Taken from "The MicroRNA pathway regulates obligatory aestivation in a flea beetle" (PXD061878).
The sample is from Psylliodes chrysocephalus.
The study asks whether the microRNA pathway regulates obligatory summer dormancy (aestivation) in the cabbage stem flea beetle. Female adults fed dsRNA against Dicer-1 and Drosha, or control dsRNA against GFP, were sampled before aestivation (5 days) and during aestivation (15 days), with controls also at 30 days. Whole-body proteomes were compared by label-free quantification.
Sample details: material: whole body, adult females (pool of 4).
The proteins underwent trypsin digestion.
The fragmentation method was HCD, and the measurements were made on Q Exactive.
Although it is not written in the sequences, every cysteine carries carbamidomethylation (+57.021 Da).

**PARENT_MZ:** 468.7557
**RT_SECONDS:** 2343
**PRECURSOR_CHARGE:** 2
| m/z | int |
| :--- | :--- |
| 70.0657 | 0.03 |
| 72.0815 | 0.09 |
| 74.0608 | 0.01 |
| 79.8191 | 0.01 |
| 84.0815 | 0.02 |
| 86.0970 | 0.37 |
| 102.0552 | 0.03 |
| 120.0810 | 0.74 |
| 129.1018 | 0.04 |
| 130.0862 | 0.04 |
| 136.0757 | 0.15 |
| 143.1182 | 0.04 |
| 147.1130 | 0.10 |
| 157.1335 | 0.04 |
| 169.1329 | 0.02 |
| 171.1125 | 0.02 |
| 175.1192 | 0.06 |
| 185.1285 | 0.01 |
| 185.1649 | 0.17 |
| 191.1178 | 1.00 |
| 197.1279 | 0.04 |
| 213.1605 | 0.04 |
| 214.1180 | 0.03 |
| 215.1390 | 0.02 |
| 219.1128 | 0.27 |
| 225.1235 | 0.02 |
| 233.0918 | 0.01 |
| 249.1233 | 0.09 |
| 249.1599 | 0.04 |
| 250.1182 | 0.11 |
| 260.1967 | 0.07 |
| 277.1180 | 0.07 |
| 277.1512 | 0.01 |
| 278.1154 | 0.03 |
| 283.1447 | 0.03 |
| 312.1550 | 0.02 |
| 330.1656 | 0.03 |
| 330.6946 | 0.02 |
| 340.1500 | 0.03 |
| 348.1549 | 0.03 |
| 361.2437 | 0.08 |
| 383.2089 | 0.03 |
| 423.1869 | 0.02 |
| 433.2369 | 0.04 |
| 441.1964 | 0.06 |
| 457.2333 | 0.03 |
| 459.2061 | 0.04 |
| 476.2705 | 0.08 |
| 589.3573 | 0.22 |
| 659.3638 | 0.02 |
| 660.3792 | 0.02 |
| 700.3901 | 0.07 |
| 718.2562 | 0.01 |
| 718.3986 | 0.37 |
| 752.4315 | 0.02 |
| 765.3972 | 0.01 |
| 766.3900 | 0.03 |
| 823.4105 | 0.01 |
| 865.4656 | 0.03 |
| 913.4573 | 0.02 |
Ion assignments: 147.1130 y1, 260.1967 y2, 361.2437 y3, 476.2705 y4, 589.3573 y5, 718.3986 y6, 865.4656 y7, 433.2369 y7++, 219.1128 b2, 348.1549 b3, 129.1018 y1-H2O, 130.0862 y1-NH3, 700.3901 y6-H2O, 191.1178 a2, 197.1279 internal TL-H2O, 215.1390 internal TL, 249.1233 internal FE-CO, 277.1180 internal FE, 312.1550 internal LDT-H2O, 330.1656 internal LDT, 459.2061 internal ELDT, 74.0608 imm T, 84.0815 imm K-NH3, 86.0970 imm L/I, 102.0552 imm E, 120.0810 imm F
Putative peptide: AFELDTLK
ID confidence: very high, 99%
Calculated mass: 935.4964 Da | Mass error: +0.5 ppm | Explained intensity: 75% | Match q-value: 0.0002 | Organism: Psylliodes chrysocephalus | Neutral mass: 935.497 Da | Stretches of unproven order: none